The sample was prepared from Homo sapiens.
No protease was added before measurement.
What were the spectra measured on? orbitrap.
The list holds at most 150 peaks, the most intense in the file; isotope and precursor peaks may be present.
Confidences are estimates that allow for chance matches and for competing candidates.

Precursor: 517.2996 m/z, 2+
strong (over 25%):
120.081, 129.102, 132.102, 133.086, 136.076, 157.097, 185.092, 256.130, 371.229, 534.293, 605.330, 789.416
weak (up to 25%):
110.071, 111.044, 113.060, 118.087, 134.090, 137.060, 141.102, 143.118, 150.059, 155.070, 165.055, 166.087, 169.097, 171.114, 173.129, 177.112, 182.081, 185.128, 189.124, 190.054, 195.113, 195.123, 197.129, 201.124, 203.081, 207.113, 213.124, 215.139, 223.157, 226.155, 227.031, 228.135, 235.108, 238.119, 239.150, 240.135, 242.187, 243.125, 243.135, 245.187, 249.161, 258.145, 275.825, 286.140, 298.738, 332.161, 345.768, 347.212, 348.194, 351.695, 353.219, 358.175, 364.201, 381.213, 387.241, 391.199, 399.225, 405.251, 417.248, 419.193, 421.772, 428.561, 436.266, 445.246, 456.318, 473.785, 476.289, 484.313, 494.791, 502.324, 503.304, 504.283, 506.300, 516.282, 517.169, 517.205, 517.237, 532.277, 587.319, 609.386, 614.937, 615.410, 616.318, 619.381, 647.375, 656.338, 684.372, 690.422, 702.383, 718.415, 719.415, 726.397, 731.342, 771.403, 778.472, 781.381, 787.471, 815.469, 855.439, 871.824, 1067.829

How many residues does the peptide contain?
9 residues in total.

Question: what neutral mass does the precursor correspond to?
Evaluating 2 × (m/z − 1.00728) gives 1032.585 Da.

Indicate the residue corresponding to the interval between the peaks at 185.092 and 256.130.
The spacing comes out at 71.038. That corresponds to alanine (A), residue mass 71.037.

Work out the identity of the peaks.
y1 132.102 | y2 245.187 | y4 502.324 | y5 615.410 | y6 778.472 | y8^2+ 473.785 | b2 185.092 | b3 256.130 | b4 419.193 | b5 532.277 | b7 789.416 | y4-H2O 484.313 | b3-H2O 238.119 | b7-H2O 771.403 | a2 157.097 | a3 228.135 | a4 391.199 | a5 504.283 | int. PAY 332.161 | int. AYL 348.194 | int. LKE-H2O 353.219 | int. LKE 371.229 | int. YLK 405.251 | int. PAYL 445.246 | int. AYLK 476.289 | int. YLKE 534.293 | int. PAYLKE 702.383 | Imm-Y 136.076

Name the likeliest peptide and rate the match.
{"SPAYLKEIL": "high"}

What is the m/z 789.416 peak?
The ion observed at m/z 789.416 is b7. It represents the first 7 residues (SPAYLKE), charge 1+.